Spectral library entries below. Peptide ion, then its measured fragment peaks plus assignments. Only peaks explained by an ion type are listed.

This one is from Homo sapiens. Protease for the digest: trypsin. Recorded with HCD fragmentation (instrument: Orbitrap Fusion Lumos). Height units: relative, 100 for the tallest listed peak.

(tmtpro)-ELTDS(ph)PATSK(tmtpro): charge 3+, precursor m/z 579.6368
305.214 : 9% whole tag
395.242 : 9% y5-H2O^2
434.256 : 21% b1
451.319 : 71% y1
520.340 : 6% y2-H2O
538.351 : 98% y2
547.340 : 40% b2
630.377 : 20% b3-H2O
639.398 : 91% y3
648.388 : 45% b3
692.424 : 16% y4-H2O
710.435 : 23% y4
763.414 : 18% b4
832.435 : 100% b5-H3PO4
1000.524 : 12% b7-H3PO4
How sure: very high, 99%

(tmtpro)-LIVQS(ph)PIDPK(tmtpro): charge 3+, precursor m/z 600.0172
183.149 : 9% PI-CO internal
211.143 : 1% PI internal
274.689 : 26% y2^2
305.214 : 4% whole tag
326.170 : 8% PID internal
332.203 : 2% y3^2
380.228 : 1% y4-NH3^2
390.303 : 2% a1
418.298 : 19% b1
437.271 : 2% y5^2
451.319 : 23% y1
471.782 : 2% y6-H3PO4^2
503.387 : 2% a2
531.382 : 43% b2
548.372 : 100% y2
602.455 : 3% a3
630.450 : 57% b3
645.388 : 3% y3-H2O
663.398 : 27% y3
730.513 : 1% a4
758.507 : 21% b4
776.482 : 4% y4
827.529 : 22% b5-H3PO4
873.533 : 2% y5
1152.691 : 5% b8-H3PO4
How sure: very high, 99%